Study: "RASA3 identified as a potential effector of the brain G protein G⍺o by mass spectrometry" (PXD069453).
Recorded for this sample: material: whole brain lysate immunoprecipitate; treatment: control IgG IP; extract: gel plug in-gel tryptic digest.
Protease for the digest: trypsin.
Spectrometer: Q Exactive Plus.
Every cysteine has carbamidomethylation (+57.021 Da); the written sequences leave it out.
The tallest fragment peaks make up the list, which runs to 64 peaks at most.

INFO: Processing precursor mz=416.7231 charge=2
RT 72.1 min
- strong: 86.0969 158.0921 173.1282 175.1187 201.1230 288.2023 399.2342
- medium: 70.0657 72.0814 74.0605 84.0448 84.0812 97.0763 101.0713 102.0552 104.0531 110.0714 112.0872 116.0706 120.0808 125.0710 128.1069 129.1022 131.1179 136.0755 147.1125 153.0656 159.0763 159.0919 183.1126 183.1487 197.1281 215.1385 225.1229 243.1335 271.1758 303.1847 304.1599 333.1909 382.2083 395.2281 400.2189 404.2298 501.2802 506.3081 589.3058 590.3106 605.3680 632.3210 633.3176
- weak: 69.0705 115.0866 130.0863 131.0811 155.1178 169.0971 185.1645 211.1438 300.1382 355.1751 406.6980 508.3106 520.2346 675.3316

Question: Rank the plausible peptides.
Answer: {"TVMPAWK": "98%"}

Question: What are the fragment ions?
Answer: 173.1282 (a2); 201.1230 (b2); 70.0657 (immonium P); 72.0814 (immonium V); 501.2802 (y4); 129.1022 (y1-H2O); 333.1909 (y2); 632.3210 (y5); 84.0812 (immonium K-NH3); 183.1126 (b2-H2O); 147.1125 (y1); 104.0531 (immonium M); 74.0605 (a1); 159.0919 (immonium W); 404.2298 (y3); 300.1382 (MPA internal); 130.0863 (y1-NH3); 355.1751 (PAW internal)

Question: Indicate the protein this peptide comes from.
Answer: Taperin (Tprn, A2AI08), residues 13 to 19.

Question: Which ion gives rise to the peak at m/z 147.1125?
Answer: The annotation at m/z 147.1125 is y1, which stands for the last residue (K), charge 1+.